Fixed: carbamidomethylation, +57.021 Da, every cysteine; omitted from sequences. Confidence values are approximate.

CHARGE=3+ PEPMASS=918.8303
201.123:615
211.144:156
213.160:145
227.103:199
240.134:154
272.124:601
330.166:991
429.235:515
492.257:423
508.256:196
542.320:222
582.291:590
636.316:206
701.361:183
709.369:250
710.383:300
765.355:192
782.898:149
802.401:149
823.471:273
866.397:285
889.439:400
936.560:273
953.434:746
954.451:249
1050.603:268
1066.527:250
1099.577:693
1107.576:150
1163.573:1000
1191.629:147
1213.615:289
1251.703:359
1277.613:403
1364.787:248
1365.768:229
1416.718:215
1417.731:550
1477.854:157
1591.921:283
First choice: SLEVLGGAEKPVALLNPLSTEQSVM(+15.99)R
Conf.: almost certain
Modified residues: oxidation on M25
Formula: C119H204N32O40S
Error: +2.1 ppm
Share of listed intensity explained: 68%
Backbone bonds with an ion: 14 of 25
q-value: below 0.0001
Measured neutral mass: 2753.469 Da
Residues the ladder does not order: S1-L2, G6-A13, S23-R26
Assignments: 201.123 -> b2 | 211.144 -> internal PL | 213.160 -> internal VL | 330.166 -> b3 | 429.235 -> b4 | 508.256 -> y4 | 542.320 -> b5 | 582.291 -> y10 2+ | 636.316 -> y5 | 701.361 -> y6-CH4SO | 765.355 -> y6 | 802.401 -> y7-CH4SO | 866.397 -> y7 | 889.439 -> y8-CH4SO | 953.434 -> y8 | 1066.527 -> y9 | 1099.577 -> y10-CH4SO | 1163.573 -> y10 | 1213.615 -> y11-CH4SO | 1251.703 -> b13 | 1277.613 -> y11 | 1364.787 -> b14 | 1477.854 -> b15 | 1591.921 -> b16

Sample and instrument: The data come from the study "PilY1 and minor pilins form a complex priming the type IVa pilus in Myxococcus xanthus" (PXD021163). Species: Myxococcus xanthus DK 1622. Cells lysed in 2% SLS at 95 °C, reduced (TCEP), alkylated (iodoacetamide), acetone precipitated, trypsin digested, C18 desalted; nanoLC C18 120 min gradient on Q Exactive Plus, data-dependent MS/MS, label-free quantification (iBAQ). Conditions of this sample: strain: DK1622 derivative. Protease used: trypsin.